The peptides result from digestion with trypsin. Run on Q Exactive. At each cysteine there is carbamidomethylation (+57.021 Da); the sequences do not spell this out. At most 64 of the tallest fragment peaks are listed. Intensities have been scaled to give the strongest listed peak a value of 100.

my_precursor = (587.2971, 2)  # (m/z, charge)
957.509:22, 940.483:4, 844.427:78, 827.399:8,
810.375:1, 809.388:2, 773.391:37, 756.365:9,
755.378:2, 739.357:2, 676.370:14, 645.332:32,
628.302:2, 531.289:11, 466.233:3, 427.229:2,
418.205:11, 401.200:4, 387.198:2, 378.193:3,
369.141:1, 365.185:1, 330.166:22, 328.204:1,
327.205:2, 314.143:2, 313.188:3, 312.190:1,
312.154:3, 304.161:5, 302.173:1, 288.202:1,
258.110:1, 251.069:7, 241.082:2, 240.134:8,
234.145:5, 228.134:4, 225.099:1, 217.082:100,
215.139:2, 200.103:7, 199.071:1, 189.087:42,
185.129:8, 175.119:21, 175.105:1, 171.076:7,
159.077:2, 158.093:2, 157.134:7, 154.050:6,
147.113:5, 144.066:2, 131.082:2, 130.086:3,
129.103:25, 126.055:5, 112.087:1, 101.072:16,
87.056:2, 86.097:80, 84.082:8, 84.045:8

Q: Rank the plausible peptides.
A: SEIAQNLNER
Confidence: 99%
Close rivals: n/a

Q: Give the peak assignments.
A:
y1 175.119
y2 304.161
y3 418.205
y4 531.289
y5 645.332
y6 773.391
y6 2+ 387.198
y7 844.427
y8 957.509
b2 217.082
b3 330.166
b4 401.200
y1-NH3 158.093
y5-NH3 628.302
y6-H2O 755.378
y6-NH3 756.365
y6-H2O 2+ 378.193
y7-NH3 827.399
y8-NH3 940.483
b2-H2O 199.071
b3-H2O 312.154
b7-NH3 739.357
a2 189.087
a3 302.173
int(IA-CO) 157.134
int(IA) 185.129
int(AQ) 200.103
int(NL) 228.134
int(IAQ) 313.188
int(AQN) 314.143
int(IAQN) 427.229
imm E-H2O 84.045
imm L/I 86.097
imm N 87.056
imm Q 101.072
imm R-NH3 112.087

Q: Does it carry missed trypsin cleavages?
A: Count: 0.

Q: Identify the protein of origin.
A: PilO (pilO, Q306N4), residues 61 to 70.

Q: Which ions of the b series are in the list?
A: b2, b3 and b4.